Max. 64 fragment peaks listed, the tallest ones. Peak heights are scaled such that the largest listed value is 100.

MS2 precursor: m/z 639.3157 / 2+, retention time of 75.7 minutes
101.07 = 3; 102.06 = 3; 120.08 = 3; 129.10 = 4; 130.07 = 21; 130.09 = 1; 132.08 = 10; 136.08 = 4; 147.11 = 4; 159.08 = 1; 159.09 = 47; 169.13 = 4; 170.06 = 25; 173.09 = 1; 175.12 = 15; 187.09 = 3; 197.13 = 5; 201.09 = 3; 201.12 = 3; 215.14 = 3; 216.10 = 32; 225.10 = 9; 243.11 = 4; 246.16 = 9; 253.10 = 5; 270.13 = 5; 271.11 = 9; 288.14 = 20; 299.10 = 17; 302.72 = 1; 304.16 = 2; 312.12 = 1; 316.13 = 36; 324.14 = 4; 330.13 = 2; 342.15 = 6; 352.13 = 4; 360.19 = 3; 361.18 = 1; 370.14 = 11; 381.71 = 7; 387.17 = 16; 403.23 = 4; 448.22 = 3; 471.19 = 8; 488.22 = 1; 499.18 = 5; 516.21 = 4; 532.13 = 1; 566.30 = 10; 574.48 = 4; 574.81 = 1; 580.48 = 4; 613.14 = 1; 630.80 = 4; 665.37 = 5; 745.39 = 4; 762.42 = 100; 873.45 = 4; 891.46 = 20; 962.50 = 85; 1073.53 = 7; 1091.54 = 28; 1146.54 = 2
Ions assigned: 175.12: y1 +R; 304.16: y2 +Q(deam); 403.23: y3 +V; 566.30: y4 +Y; 665.37: y5 +V; 762.42: y6 +P; 381.71: y6(2+); 891.46: y7 +E; 962.50: y8 +A; 1091.54: y9 +E; 316.13: b2 +WE; 387.17: b3 +A; 516.21: b4 +E; 745.39: y6-NH3; 873.45: y7-H2O; 1073.53: y9-H2O; 288.14: a2; 488.22: a4; 630.80: p-NH3(2+); 169.13: int PV-CO; 173.09: int EA-CO; 197.13: int PV; 201.09: int EA; 312.12: int EAE-H2O; 330.13: int EAE; 360.19: int PVY; 102.06: Imm-E; 136.08: Imm-Y; 159.09: Imm-W
Call: WEAEPVYVQ(deam)R, probability 99%
PTMs: deamidation on Q9 | Formula: C59H84N14O18 | Backbone bonds with an ion: 9 of 9 | Source protein: Zinc-alpha-2-glycoprotein (AZGP1, P25311) | Position in protein: 168-177 | Species: Homo sapiens | Observed mass: 1276.617 Da | Residues the ladder does not order: none

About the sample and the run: Source organism: Homo sapiens. The sample: material: saliva; clinical group: healthy; fraction: 1. The proteins had been digested by trypsin. For these spectra the fragmentation method was HCD.